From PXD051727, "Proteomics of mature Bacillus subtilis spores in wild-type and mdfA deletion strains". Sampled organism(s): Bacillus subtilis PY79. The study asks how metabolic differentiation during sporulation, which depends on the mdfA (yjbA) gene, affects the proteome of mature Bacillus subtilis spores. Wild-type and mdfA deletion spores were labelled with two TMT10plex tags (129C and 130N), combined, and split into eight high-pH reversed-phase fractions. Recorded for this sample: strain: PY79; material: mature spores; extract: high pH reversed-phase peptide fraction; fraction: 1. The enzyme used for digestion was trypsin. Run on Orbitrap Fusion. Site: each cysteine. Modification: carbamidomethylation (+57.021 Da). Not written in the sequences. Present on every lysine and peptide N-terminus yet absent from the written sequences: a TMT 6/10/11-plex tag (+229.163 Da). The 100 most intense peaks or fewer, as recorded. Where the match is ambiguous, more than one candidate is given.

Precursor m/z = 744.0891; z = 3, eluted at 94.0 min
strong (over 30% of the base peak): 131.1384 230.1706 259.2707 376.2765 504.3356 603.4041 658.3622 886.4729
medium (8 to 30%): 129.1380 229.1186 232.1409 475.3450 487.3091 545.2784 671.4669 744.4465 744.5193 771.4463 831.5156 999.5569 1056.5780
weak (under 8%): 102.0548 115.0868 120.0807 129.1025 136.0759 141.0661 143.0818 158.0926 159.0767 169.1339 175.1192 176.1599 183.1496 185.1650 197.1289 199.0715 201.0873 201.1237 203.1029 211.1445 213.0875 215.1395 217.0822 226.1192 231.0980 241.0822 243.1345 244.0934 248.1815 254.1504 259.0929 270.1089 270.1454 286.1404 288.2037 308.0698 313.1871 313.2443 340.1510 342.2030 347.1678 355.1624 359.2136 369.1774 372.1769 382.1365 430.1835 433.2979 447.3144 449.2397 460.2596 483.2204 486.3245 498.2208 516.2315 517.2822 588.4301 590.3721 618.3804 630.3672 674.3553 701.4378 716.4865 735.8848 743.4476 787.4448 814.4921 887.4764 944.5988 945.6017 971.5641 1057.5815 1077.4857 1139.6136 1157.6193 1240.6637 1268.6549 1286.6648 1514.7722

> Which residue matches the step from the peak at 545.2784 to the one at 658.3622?
The peaks are 113.0838 apart, matching leucine or isoleucine (L/I) with residue mass 113.0841.

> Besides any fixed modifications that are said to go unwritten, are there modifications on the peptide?
Nope.

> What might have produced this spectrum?
EGEIIDLGTELDIVQK
Chance of being right: 99%

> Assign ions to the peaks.
| m/z | ion |
|---|---|
| 376.28 | y1 |
| 504.34 | y2 |
| 603.40 | y3 |
| 716.49 | y4 |
| 831.52 | y5 |
| 944.60 | y6 |
| 359.21 | b1 |
| 545.28 | b3 |
| 658.36 | b4 |
| 771.45 | b5 |
| 886.47 | b6 |
| 999.56 | b7 |
| 1056.58 | b8 |
| 1157.62 | b9 |
| 1286.66 | b10 |
| 1514.77 | b12 |
| 486.32 | y2-H2O |
| 487.31 | y2-NH3 |
| 814.49 | y5-NH3 |
| 1139.61 | b9-H2O |
| 1268.65 | b10-H2O |
| 517.28 | a3 |
| 630.37 | a4 |
| 743.45 | a5 |
| 971.56 | a7 |
| 141.07 | internal GT-H2O |
| 159.08 | internal GT |
| 201.12 | internal ID-CO |
| 203.10 | internal TE-CO |
| 213.09 | internal TE-H2O |
| 215.14 | internal EI-CO |
| 229.12 | internal ID |
| 231.10 | internal TE |
| 243.13 | internal EI |
| 286.14 | internal DLG |
| 342.20 | internal IID |
| 102.05 | Imm-E |
| 230.17 | whole tag |
| 129.14 | reporter |
| 131.14 | reporter |
| 887.48 | b6+i |
| 945.60 | y6+i |
| 1057.58 | b8+i |

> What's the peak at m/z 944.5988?
The peak at m/z 944.5988 is the ion y6, which here means the last 6 residues (LDIVQK), charge 1+.

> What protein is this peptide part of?
Protein RecA (recA, P16971), residues 269 to 284.